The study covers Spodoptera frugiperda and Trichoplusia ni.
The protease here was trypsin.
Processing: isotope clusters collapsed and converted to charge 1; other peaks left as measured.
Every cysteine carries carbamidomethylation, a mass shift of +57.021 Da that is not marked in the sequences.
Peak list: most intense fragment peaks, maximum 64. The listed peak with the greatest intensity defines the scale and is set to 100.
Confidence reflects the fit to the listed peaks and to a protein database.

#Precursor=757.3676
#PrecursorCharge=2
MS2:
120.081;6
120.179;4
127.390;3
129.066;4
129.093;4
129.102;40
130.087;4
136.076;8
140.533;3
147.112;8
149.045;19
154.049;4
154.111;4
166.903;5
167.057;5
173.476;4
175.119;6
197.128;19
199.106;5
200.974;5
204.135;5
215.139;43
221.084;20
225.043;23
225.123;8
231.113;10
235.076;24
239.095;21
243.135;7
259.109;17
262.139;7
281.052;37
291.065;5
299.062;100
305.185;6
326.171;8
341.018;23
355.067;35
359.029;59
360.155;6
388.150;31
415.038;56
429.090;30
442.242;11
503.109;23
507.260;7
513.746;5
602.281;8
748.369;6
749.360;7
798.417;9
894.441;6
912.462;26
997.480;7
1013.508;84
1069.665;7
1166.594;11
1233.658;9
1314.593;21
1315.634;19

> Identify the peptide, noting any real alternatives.
1. [Gln->pyro-Glu]-QFEITNNLEHTGK | 99%

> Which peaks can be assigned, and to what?
120.081: imm(F), 129.102: y1-H2O, 130.087: y1-NH3, 147.112: y1, 204.135: y2, 231.113: a2, 259.109: b2, 305.185: y3, 360.155: a3, 388.150: b3, 442.242: y4, 507.260: y9++, 602.281: b5, 748.369: p-H2O++, 798.417: y7, 894.441: y8-H2O, 912.462: y8, 1013.508: y9

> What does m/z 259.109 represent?
At m/z 259.109: b2, corresponding to the first 2 residues (QF), charge 1+.

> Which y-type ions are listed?
y1, y2, y3, y4, y7, y8 and y9.